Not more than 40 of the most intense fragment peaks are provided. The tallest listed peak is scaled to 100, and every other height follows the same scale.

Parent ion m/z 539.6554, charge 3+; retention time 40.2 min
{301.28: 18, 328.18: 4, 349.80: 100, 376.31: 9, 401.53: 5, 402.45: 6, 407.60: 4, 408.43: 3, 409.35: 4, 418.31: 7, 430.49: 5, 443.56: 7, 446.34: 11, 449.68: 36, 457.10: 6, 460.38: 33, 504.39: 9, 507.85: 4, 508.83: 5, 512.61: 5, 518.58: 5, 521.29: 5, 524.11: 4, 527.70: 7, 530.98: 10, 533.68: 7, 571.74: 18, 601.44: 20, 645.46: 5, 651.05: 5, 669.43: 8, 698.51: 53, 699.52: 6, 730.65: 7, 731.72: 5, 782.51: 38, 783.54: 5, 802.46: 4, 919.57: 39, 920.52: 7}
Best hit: [+229.1629]-SPSPALHPPQK[+229.1629] (prob. 99%)
Modifications: a TMT 6/10/11-plex tag on the N-terminus and a TMT 6/10/11-plex tag on K11; Molecular formula: C68[13C]8H123N17[15N]2O19; Calculated monoisotopic mass: 1615.9452 Da; Error: -0.5 ppm; Matched intensity: 67%; Bonds covered: 7 of 10
Peak identities:
{301.28: 18 [y3^2], 328.18: 4 [?], 349.80: 100 [y4^2], 376.31: 9 [y1], 401.53: 5 [?], 402.45: 6 [?], 407.60: 4 [?], 408.43: 3 [?], 409.35: 4 [?], 418.31: 7 [y5^2], 430.49: 5 [?], 443.56: 7 [?], 446.34: 11 [?], 449.68: 36 [?], 457.10: 6 [?], 460.38: 33 [b7^2], 504.39: 9 [y2], 507.85: 4 [?], 508.83: 5 [b8^2], 512.61: 5 [?], 518.58: 5 [?], 521.29: 5 [?], 524.11: 4 [?], 527.70: 7 [?], 530.98: 10 [?], 533.68: 7 [?], 571.74: 18 [?], 601.44: 20 [y3], 645.46: 5 [?], 651.05: 5 [y10^2], 669.43: 8 [b5], 698.51: 53 [y4], 699.52: 6 [y4 isotope], 730.65: 7 [?], 731.72: 5 [?], 782.51: 38 [b6], 783.54: 5 [b6 isotope], 802.46: 4 [?], 919.57: 39 [b7], 920.52: 7 [b7 isotope]}

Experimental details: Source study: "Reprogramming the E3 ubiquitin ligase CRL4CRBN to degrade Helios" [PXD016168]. Taxonomy: Homo sapiens. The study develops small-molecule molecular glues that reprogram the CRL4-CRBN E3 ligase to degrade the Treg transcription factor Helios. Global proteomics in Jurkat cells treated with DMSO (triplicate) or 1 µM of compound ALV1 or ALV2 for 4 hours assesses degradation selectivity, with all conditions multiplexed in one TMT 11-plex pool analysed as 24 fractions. Conditions of this sample: run type: fraction series; strain: Jurkat; material: cells; health: T-cell acute lymphoblastic leukemia cell line; time: 4 hours; tmt channels: vehicle (DMSO) x3, ALV1 1 µM, ALV2 1 µM; fraction: 23. Protease used: trypsin. Mass spectrometer: Orbitrap Fusion Lumos. Fragmentation method: CID. Expect fragment mass errors of up to 0.5 m/z.